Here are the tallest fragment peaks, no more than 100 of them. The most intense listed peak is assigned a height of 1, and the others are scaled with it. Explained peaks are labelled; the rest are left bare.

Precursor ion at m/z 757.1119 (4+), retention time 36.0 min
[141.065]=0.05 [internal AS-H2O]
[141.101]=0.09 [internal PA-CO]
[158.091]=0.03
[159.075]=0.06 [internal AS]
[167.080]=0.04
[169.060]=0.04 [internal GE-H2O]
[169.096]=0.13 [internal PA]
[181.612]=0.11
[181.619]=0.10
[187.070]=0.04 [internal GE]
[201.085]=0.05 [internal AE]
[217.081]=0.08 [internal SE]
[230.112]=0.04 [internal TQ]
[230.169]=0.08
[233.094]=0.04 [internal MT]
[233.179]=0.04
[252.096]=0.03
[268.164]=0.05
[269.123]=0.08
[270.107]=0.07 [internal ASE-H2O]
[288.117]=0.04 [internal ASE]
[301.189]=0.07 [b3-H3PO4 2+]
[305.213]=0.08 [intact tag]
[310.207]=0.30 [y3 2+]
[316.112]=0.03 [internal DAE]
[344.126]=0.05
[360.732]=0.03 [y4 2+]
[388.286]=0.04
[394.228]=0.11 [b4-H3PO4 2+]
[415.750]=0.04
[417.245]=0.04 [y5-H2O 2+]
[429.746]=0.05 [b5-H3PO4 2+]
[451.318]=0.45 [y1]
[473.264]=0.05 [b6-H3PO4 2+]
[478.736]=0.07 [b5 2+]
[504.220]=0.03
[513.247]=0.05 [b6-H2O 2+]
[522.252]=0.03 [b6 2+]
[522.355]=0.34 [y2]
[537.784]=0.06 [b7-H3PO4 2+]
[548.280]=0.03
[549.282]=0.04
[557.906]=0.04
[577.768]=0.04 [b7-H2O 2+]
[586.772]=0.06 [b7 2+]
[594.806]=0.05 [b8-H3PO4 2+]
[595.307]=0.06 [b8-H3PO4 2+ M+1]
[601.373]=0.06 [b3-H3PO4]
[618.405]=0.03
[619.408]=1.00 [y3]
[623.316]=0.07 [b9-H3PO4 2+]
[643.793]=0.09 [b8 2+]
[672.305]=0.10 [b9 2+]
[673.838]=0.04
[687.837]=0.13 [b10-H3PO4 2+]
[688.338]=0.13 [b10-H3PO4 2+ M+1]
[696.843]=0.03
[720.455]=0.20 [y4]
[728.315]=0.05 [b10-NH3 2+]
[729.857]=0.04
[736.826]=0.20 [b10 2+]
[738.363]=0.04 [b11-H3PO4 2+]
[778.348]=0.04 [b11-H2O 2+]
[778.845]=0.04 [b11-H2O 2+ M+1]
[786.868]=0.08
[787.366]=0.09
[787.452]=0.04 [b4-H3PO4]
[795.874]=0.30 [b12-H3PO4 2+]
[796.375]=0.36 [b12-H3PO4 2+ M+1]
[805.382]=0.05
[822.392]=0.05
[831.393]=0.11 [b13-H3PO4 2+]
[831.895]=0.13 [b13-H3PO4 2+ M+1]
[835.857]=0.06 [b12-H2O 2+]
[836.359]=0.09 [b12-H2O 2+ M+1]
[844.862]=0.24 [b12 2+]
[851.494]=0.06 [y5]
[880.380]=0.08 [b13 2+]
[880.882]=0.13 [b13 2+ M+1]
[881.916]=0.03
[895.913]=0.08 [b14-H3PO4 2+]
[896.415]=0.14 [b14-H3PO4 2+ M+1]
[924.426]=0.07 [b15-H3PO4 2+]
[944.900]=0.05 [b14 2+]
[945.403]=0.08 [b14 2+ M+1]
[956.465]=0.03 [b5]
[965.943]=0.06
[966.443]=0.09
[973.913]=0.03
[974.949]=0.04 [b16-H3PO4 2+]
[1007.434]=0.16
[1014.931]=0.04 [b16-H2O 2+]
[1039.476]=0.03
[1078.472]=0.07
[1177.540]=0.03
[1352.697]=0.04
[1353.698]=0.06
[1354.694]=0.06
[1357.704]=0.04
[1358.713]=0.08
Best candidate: [+304.2071]-RAS[+79.9663]WASENGETDAEGTQMTPAK[+304.2071]
Certainty: 0.99
PTMs: a TMTpro tag on the N-terminus, phosphorylation on S3 and a TMTpro tag on K22
Calculated monoisotopic mass: 3024.4145 Da
Explained intensity: 77%
Bond coverage: 14 of 21
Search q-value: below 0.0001
Protein's organism: Homo sapiens
Observed mass: 3024.418 Da
Residues whose order the peaks leave open: R1-A5, T11-D12, G15-Q17

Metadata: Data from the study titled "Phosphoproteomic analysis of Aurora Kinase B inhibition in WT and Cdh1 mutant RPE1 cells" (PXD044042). The sample was obtained from Homo sapiens. Experimental condition: strain: RPE1; material: cells; tmt mix: wild type and Cdh1 mutant, barasertib and untreated. Enzyme used for proteolysis: trypsin. Acquired on Orbitrap Eclipse with HCD.